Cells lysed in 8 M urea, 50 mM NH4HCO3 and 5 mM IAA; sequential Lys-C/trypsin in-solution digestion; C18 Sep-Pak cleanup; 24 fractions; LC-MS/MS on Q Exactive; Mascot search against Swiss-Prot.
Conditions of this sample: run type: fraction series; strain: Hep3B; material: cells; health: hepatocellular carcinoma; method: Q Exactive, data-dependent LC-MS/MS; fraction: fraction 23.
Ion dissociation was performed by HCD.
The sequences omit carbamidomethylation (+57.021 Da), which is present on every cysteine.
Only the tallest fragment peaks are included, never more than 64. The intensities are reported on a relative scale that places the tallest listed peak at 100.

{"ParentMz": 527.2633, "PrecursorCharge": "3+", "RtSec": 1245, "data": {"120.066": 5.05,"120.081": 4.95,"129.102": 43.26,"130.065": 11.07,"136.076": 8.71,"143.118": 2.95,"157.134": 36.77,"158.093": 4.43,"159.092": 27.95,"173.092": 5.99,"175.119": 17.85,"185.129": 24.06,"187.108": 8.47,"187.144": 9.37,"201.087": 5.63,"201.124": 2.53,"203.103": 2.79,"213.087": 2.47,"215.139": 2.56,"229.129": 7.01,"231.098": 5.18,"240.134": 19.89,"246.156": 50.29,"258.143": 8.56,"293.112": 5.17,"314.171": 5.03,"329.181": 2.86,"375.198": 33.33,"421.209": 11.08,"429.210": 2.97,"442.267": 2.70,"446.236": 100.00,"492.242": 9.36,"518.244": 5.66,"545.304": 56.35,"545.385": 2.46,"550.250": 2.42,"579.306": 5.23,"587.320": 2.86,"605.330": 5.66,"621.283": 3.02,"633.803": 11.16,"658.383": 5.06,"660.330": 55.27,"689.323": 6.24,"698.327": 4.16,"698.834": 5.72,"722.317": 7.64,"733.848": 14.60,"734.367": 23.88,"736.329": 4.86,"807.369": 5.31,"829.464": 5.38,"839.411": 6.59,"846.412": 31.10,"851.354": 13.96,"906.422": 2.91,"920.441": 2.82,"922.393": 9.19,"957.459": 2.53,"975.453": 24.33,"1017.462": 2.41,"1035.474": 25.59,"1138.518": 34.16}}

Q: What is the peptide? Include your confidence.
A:
- LAEKYEWDVAEAR (99%)

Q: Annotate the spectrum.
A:
- immonium Y, 136.076
- a2, 157.134
- y1-NH3, 158.093
- immonium W, 159.092
- internal-AE-CO, 173.092
- y1, 175.119
- b2, 185.129
- internal-AE, 201.087
- y2-NH3, 229.129
- internal-EK-H2O, 240.134
- y2, 246.156
- internal-EK, 258.143
- internal-YE, 293.112
- b3, 314.171
- internal-AEK, 329.181
- y3, 375.198
- internal-EKY, 421.209
- y4-NH3, 429.210
- b4, 442.267
- y4, 446.236
- internal-AEKY, 492.242
- b8++, 518.244
- y5, 545.304
- internal-EKYE, 550.250
- b5-H2O, 587.320
- b5, 605.330
- y10++, 633.803
- y6, 660.330
- y11-H2O++, 689.323
- y11++, 698.327
- y11++ 13C, 698.834
- y12++, 733.848
- b6, 734.367
- y7, 846.412
- y8, 975.453
- b8-H2O, 1017.462
- b8, 1035.474
- y9, 1138.518

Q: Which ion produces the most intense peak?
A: The peak at m/z 446.236 is assigned to y4, which represents the last 4 residues (AEAR), charge 1+.

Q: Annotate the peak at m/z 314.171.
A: The ion at m/z 314.171 is b3, corresponding to the first 3 residues (LAE), charge 1+.

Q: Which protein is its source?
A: Elongation factor 2 (EEF2, P13639), residues 635 to 647.